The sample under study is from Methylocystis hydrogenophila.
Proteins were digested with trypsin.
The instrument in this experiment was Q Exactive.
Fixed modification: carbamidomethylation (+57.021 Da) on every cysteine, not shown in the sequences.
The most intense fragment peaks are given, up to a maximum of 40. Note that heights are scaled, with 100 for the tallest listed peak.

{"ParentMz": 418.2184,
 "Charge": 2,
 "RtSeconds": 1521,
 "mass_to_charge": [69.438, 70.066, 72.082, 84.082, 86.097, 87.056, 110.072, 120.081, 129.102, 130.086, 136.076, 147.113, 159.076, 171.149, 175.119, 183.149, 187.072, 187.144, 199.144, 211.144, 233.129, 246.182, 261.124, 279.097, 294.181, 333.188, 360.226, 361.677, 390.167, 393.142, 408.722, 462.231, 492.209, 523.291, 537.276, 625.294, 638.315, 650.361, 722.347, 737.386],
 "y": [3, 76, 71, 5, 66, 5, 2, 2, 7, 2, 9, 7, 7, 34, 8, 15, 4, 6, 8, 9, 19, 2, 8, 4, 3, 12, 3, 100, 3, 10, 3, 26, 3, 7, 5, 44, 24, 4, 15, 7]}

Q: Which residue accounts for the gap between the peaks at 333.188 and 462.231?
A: Here the gap is 129.043, a match for glutamate (E) with its residue mass of 129.043.

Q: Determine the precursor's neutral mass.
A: 834.422 Da = 2 × (m/z − 1.00728).

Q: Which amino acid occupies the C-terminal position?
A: Residue: arginine (R).

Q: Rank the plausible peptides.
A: LPYEASR, 0.98

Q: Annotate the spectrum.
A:
* 175.119 = y1
* 333.188 = y3
* 462.231 = y4
* 625.294 = y5
* 722.347 = y6
* 361.677 = y6++
* 211.144 = b2
* 183.149 = a2
* 159.076 = int AS
* 233.129 = int PY-CO
* 261.124 = int PY
* 390.167 = int PYE
* 70.066 = imm. P
* 86.097 = imm. L/I
* 136.076 = imm. Y
Looks chimeric with: VVDYNVK [z=2] - y1 147.113, b2 199.144, y2 246.182, y3 360.226, y4 523.291, y5 638.315, y6 737.386